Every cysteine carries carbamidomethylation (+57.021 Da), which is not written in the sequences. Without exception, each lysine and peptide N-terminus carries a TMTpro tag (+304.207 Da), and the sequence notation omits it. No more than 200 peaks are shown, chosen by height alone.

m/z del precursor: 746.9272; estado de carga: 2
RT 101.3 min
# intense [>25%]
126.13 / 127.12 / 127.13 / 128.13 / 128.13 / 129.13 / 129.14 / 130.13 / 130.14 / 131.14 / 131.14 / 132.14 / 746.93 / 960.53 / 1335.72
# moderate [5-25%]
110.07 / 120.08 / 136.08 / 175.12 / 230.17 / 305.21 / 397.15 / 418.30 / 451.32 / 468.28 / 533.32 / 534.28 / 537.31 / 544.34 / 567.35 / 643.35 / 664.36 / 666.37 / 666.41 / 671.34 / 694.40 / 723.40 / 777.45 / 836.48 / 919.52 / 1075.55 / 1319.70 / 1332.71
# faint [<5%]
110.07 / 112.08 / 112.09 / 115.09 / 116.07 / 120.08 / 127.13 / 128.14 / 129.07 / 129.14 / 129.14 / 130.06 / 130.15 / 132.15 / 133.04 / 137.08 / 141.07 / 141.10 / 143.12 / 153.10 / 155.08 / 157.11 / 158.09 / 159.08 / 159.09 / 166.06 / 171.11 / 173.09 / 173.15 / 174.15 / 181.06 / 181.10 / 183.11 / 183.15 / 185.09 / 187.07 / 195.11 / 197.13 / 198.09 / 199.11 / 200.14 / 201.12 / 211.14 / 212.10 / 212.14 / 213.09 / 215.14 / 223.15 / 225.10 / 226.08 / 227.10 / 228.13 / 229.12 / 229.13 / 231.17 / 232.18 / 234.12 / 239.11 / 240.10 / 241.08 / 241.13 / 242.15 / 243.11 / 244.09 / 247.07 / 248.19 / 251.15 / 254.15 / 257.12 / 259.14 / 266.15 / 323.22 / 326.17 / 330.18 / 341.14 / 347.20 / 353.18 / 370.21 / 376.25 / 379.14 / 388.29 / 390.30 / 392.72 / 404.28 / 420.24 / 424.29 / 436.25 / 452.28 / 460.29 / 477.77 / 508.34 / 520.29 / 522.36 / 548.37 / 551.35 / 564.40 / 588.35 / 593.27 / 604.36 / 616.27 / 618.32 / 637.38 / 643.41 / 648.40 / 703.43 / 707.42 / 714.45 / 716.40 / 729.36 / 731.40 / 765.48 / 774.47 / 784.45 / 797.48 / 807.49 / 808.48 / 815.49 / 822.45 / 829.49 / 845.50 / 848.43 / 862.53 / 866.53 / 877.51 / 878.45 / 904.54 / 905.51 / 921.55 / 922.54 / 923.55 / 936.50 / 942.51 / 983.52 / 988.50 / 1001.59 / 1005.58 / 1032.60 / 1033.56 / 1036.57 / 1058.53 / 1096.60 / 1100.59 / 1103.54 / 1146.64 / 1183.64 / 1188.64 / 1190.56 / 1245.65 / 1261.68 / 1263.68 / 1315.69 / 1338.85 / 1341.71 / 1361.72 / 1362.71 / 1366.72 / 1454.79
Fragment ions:
112.09	Imm-R-NH3
126.13	tag reporter
127.12	tag reporter
127.13	tag reporter
127.13	tag reporter
128.13	tag reporter
128.13	tag reporter
128.14	tag reporter
129.13	tag reporter
129.14	tag reporter
129.14	tag reporter
129.14	tag reporter
130.13	tag reporter
130.14	tag reporter
130.15	tag reporter
131.14	tag reporter
131.14	tag reporter
132.14	tag reporter
132.15	tag reporter
157.11	y1-H2O
158.09	y1-NH3
175.12	y1
259.14	y2-NH3
305.21	whole tag
330.18	y3-NH3
347.20	y3
390.30	a1
418.30	b1
460.29	y4
533.32	b2
588.35	y5
664.36	b3
716.40	y6
746.93	precursor²⁺
777.45	b4
829.49	y7
877.51	a5
905.51	b5
942.51	y8-H2O
960.53	y8
1005.58	a6
1033.56	b6
1058.53	y9-NH3
1075.55	y9
1146.64	b7
Possible sequences:
#1 LDMLQQIATR (99%)
Mods: only the fixed ones | Monoisotopic mass: 1491.8404 Da | Share of listed intensity explained: 52% | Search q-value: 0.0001 | Observed mass: 1491.840 Da | Stretches of unproven order: A8-T9
Likely also present: YVVVTGITPTPLGEGK, charge 3, m/z 747.11; its peaks: y1 451.32, y2 508.34, b2 567.35, y3 637.38, b3 666.41, y4 694.40, b4 765.48, y5 807.49, b5 866.53, y6 904.54, b6 923.55

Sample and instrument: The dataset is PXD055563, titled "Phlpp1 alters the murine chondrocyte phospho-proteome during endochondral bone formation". Taxon: Mus musculus. Sample details: material: chondrocytes; extract: total protein (unenriched); fraction: 04. The sample was digested using trypsin. Which instrument? Orbitrap Fusion Lumos.